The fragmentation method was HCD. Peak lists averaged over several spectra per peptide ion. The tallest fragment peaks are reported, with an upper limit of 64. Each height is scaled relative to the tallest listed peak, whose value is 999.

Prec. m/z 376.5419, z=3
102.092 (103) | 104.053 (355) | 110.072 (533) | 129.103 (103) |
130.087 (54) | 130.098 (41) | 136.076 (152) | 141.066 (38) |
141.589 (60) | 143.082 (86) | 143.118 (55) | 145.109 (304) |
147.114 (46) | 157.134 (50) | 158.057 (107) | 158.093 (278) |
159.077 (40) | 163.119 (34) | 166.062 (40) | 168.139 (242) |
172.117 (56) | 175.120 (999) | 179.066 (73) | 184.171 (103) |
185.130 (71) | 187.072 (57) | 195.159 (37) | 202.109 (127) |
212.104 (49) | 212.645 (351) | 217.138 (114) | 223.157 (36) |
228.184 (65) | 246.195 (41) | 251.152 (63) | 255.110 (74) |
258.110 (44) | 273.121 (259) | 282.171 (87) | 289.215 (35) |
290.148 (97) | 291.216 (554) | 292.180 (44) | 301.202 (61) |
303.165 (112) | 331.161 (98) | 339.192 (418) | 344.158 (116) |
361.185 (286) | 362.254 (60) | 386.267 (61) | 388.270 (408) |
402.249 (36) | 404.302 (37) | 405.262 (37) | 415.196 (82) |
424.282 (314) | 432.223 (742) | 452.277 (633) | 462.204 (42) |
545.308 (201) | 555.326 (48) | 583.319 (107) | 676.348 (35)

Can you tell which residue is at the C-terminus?
The residue is arginine (R).

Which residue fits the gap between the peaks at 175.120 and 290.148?
A difference of 115.028 is observed; it matches aspartate (D), residue mass 115.027.

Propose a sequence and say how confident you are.
1. (itraq4)-HGIMIAADR	0.99

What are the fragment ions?
175.120 y1, 290.148 y2, 361.185 y3, 432.223 y4, 545.308 y5, 676.348 y6, 282.171 b1, 141.589 b1^2, 339.192 b2, 452.277 b3, 583.319 b4, 158.093 y1-NH3, 273.121 y2-NH3, 344.158 y3-NH3, 415.196 y4-NH3, 424.282 a3, 555.326 a4, 143.082 int(AA), 157.134 int(IA-CO), 159.077 int(AD-CO), 185.130 int(IA), 187.072 int(AD), 258.110 int(AAD), 104.053 immonium M, 110.072 immonium H, 145.109 cleaved tag

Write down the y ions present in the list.
y1, y2, y3, y4, y5 and y6.

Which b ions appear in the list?
b1, b2, b3 and b4.

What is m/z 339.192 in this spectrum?
The peak at m/z 339.192 comes from b2, that is, the first 2 residues (HG), charge 1+.